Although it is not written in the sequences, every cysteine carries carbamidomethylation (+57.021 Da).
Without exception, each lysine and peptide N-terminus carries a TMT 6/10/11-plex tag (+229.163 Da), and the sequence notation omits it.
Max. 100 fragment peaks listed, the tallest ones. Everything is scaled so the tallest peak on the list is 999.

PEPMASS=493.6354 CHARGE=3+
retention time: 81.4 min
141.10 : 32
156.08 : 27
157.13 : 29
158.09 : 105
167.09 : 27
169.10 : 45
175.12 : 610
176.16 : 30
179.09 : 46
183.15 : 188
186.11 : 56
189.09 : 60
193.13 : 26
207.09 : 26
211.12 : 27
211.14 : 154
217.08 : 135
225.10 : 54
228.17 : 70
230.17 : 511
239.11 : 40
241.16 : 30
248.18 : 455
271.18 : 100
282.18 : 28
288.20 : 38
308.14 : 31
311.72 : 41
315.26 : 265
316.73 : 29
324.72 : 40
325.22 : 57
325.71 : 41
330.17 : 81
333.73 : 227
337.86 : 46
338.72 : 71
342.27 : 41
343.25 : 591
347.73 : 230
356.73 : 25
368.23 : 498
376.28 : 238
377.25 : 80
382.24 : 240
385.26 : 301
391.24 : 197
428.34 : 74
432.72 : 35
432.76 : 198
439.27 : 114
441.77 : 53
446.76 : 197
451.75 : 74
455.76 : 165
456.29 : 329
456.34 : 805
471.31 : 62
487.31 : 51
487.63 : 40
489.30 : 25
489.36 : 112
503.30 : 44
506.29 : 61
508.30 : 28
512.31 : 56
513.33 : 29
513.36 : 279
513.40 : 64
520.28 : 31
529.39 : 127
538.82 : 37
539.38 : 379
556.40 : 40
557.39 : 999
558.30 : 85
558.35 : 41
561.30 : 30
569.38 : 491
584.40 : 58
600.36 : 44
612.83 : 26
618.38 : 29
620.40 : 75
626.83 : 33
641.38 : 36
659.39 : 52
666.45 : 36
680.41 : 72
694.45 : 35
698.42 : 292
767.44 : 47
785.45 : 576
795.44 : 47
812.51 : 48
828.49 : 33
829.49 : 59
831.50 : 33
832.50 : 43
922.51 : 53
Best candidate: ILTHSELAPLR
Certainty: firm, 99%
Modifications: only the fixed ones | Molecular formula: C64[13C]4H116N17[15N]O18 | Bonds covered: 10 of 10 | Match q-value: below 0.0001 | Species: Mus musculus
Marked peaks:
141.10,int(AP-CO)
158.09,y(1)-NH3
169.10,int(AP)
175.12,y(1)
183.15,int(PL-CO)
189.09,int(SE-CO)
193.13,y(3)++
207.09,int(HS-H2O)
211.12,int(TH-CO)
211.14,int(PL)
217.08,int(SE)
225.10,int(HS)
230.17,tag ion
239.11,int(TH)
271.18,y(2)-NH3
282.18,int(LAP)
288.20,y(2)
315.26,a(1)
330.17,int(SEL)
338.72,b(4)-H2O++
343.25,b(1)
347.73,b(4)++
368.23,y(3)-NH3
382.24,b(5)-H2O++
385.26,y(3)
391.24,b(5)++
428.34,a(2)
439.27,y(4)-NH3
446.76,b(6)-H2O++
455.76,b(6)++
456.29,y(4)
456.34,b(2)
487.63,precursor-H2O+++
503.30,b(7)-H2O++
512.31,b(7)++
529.39,a(3)
538.82,b(8)-H2O++
539.38,b(3)-H2O
557.39,b(3)
569.38,y(5)
666.45,a(4)
680.41,y(6)-H2O
694.45,b(4)
698.42,y(6)
767.44,y(7)-H2O
785.45,y(7)
922.51,y(8)

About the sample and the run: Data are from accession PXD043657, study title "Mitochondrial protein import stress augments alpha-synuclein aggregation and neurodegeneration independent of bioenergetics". Derived from Mus musculus. Sample conditions: material: spinal cord, Triton X-100 insoluble fraction; extract: 0.5% Triton X-100 insoluble fraction. The digestion used trypsin. Instrument used: Orbitrap Fusion Lumos.